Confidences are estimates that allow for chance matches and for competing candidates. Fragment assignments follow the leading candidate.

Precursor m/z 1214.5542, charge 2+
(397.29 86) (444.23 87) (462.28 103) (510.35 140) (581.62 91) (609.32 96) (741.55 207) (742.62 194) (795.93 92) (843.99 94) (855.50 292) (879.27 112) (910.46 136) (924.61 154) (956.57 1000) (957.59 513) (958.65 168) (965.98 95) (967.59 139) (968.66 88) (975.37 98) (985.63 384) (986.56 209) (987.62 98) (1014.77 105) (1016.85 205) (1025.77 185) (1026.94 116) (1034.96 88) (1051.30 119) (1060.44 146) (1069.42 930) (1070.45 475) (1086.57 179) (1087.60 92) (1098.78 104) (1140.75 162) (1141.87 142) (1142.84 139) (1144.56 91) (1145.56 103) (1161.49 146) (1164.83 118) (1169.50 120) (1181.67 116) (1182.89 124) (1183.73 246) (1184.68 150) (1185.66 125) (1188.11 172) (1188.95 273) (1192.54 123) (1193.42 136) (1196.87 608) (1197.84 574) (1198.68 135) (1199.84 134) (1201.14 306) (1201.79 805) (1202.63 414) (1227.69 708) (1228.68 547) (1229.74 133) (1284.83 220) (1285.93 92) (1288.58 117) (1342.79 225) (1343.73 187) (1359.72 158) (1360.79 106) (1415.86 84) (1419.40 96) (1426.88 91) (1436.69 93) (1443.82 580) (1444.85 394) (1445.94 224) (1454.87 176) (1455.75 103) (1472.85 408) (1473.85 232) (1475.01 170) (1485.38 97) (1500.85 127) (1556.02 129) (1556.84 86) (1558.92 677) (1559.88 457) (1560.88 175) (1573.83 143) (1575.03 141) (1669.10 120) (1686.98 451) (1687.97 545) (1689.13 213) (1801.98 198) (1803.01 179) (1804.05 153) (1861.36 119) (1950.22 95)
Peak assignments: 956.57 -> y8; 1069.42 -> y19++ or y9; 1201.79 -> b10; 1227.69 -> y11; 1558.92 -> y14; 1443.82 -> y13; 1228.68 -> y11 M+1; 1687.97 -> b15; 957.59 -> y8 M+1; 1559.88 -> y14 M+1; 1686.98 -> y15; 1202.63 -> b10 M+1; 1472.85 -> b13; 1444.85 -> y13 M+1; 985.63 -> b8; 855.50 -> y7; 1183.73 -> b10-H2O; 1473.85 -> b13 M+1; 1342.79 -> y12; 1689.13 -> b15 M+1; 986.56 -> b8 M+1; 741.55 -> y6; 1801.98 -> y16; 1343.73 -> y12 M+1; 1025.77 -> y18++; 1086.57 -> b9; 1803.01 -> y16 M+1; 1454.87 -> b13-H2O; 1140.75 -> y10; 1359.72 -> b12; 1184.68 -> b10-H2O M+1; 1573.83 -> b14; 1141.87 -> y10 M+1; 510.35 -> y4; 967.59 -> b8-H2O; 1288.58 -> b11; 1360.79 -> b12 M+1; 462.28 -> b4-H2O; 975.37 -> y17++; 609.32 -> b5-H2O; 1087.60 -> b9 M+1; 581.62 -> y5; 397.29 -> y3
Assignment: [Carbamidomethyl]-SFSTFDKDTDSAITNC[Carbamidomethyl]ALSYK
Reliability: 0.75
Also possible: nothing close
Observed mass: 2427.094 Da

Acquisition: Biological source: Homo sapiens. 100 µg protein extract separated on 10% SDS-PAGE; each lane cut into 22 bands, in-gel trypsin digestion; label-free LC-MS/MS on LTQ or LTQ Orbitrap Velos. Conditions of this sample: material: carotid atherosclerotic plaque tissue; clinical group: carotid atherosclerosis; method: SDS-PAGE in-gel tryptic digest, label-free LC-MS/MS; fraction: gel band 1. Proteolysis was carried out with trypsin. Ions fragmented via CID. Expect fragment mass errors of up to 0.5 m/z.